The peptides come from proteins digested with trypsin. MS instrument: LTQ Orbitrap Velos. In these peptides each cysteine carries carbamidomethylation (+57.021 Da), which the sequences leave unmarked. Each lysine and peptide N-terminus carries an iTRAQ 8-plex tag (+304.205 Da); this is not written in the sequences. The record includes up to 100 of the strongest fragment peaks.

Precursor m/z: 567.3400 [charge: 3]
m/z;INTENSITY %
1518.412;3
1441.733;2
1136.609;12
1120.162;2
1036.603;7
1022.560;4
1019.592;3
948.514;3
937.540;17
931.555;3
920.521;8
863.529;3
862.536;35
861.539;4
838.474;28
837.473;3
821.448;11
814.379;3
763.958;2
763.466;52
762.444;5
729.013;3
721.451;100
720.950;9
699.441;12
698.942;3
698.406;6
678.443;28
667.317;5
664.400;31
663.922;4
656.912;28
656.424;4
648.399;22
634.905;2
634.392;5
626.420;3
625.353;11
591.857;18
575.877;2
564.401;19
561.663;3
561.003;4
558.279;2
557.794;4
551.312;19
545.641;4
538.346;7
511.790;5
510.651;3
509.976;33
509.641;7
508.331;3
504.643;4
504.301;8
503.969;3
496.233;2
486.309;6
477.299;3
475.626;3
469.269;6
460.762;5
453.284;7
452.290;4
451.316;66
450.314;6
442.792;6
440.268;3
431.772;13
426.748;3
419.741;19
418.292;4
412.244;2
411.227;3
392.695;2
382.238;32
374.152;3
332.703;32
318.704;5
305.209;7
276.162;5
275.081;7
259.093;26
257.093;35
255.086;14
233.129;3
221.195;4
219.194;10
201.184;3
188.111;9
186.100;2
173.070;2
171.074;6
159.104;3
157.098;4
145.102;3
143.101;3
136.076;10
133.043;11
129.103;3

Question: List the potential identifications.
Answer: M[+15.9949]VLVVCNLK
ID confidence: 99%

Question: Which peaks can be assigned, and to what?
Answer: 451.316 = y1; 564.401 = y2; 678.443 = y3; 838.474 = y4; 419.741 = y4 2+; 937.540 = y5; 469.269 = y5 2+; 1036.603 = y6; 551.312 = b2; 664.400 = b3; 763.466 = b4; 862.536 = b5; 1022.560 = b6; 1136.609 = b7; 821.448 = y4-NH3; 411.227 = y4-NH3 2+; 920.521 = y5-NH3; 460.762 = y5-NH3 2+; 1019.592 = y6-NH3; 561.663 = prec-NH3 3+; 133.043 = C(cam) immonium; 305.209 = whole tag

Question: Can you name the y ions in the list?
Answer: y1, y2, y3, y4, y5 and y6.